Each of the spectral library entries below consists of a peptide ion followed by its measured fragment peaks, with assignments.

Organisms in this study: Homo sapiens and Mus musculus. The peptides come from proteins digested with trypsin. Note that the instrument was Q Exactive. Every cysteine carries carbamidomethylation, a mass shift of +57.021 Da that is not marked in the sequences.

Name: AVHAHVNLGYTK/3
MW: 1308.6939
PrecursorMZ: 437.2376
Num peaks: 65
101.071 74
101.107 49 K immonium
102.055 167
110.071 494 H immonium
111.117 154
120.081 159
125.133 58
129.102 999 y1-H2O
130.086 274 y1-NH3
136.075 654 Y immonium
140.070 63
143.117 798 a2
145.096 58
147.112 456 y1
159.076 64
163.321 47
166.062 51
168.064 47
171.112 228 b2
175.118 228
178.053 59
181.109 59
183.149 53
185.091 151
189.087 49
201.122 46
203.102 685
209.104 276
209.137 47
210.025 214
211.144 169
213.086 47
213.124 51
228.133 53
230.148 51 y2-H2O
231.097 649
234.144 154
237.136 63
244.165 80
246.156 48
248.160 161 y2
272.175 78
308.170 94 b3
310.211 61
312.187 61
328.151 85
333.212 221
365.191 67 b7²⁺
374.858 56
379.209 71 b4
404.703 53
468.243 170 y4
485.282 69
488.264 64
501.762 53
506.270 58
513.275 56
516.266 86 b5
543.350 409
589.272 78
641.371 167
644.396 505
705.376 85
729.378 78 b7
931.497 89 y8
Chance of being right: 0.99

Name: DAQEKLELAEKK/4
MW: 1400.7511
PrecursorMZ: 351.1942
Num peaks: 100
101.060 252
101.071 29 Q immonium
101.108 24 K immonium
102.055 271 E immonium
104.053 85
109.101 21
110.071 130
111.117 23
112.087 26
113.071 26
120.081 262
123.117 26
124.039 162
129.102 999 y1-H2O
129.594 27 y2-NH3²⁺
130.050 36
130.086 195 y1-NH3
136.076 89
137.133 30
141.065 134
143.118 161
147.112 389 y1
155.081 26
158.092 20
159.076 337 a2
159.138 31
167.081 125
169.061 60 b2-H2O
172.115 30
175.119 135
183.076 21
187.071 73 b2
187.144 35
195.076 118
197.128 73
199.180 33
200.103 24
213.086 74
215.139 37
217.136 215
227.102 29
230.148 22
232.138 22
235.119 21
238.146 68 y4²⁺
240.134 188
241.082 24
243.131 25
244.165 248
257.196 28 y2-H2O
259.074 38
260.195 24
272.168 24
275.208 246 y2
276.165 127
280.093 21
294.160 357
294.689 98 y5²⁺
310.146 70
313.924 40
319.883 23
324.933 95
325.183 29
327.821 39
332.872 115
333.201 24
333.353 24
338.180 34
342.434 69
348.205 31
357.212 142
361.215 27
363.218 24 y9³⁺
369.175 30
377.221 33
386.238 87 y3-H2O
394.559 26
399.897 73
400.228 137
404.197 25
404.248 94 y3
406.212 69
425.219 64
430.690 31
441.213 29
456.240 41
464.250 70 b8²⁺
465.248 23
473.317 33
475.285 366 y4
480.209 37
482.259 152
486.286 23
490.261 79
544.324 26 y9²⁺
587.316 77
588.368 91 y5
599.835 71 y10-NH3²⁺
611.301 99
717.408 41 y6
Chance of being right: 0.99

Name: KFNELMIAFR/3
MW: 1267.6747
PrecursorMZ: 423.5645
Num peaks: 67
101.071 33
102.055 114 E immonium
104.053 750 M immonium
111.117 88
112.087 36 R-NH3 immonium
115.086 35
116.071 42
120.081 454 F immonium
129.102 250
130.065 37
130.086 29
136.075 105
144.047 32
147.080 300
147.113 86
158.091 154 y1-NH3
160.043 99
175.119 538 y1
176.019 39
177.101 30
178.053 230
179.037 27
185.128 28 internal IA
190.098 27
191.117 110 internal AF-CO
195.076 27
197.164 26
201.123 33
210.025 269
211.008 27
217.136 139 internal LM-CO
219.113 101 internal AF
244.092 107 internal NE
245.130 39 internal LM
253.656 52 y4²⁺
262.118 39 internal FN
273.006 27
305.160 209 y2-NH3
317.030 32
319.648 29
322.187 236 y2
328.159 43
339.164 37 internal NEL-H2O
356.106 39
357.175 122 internal NEL
376.197 122 y3-NH3
390.212 35 b3
391.158 121 internal FNE
393.223 999 y3
400.096 175
456.219 43
474.241 32
484.217 36
491.259 36 a4
501.246 101 b4-H2O
502.237 42
506.307 971 y4
508.304 40
519.254 349 b4
587.321 39
604.342 86 a5
614.330 34 b5-H2O
615.313 101 b5-NH3
632.341 333 b5
637.345 430 y5
735.384 38 a6
763.378 153 b6
Chance of being right: 0.99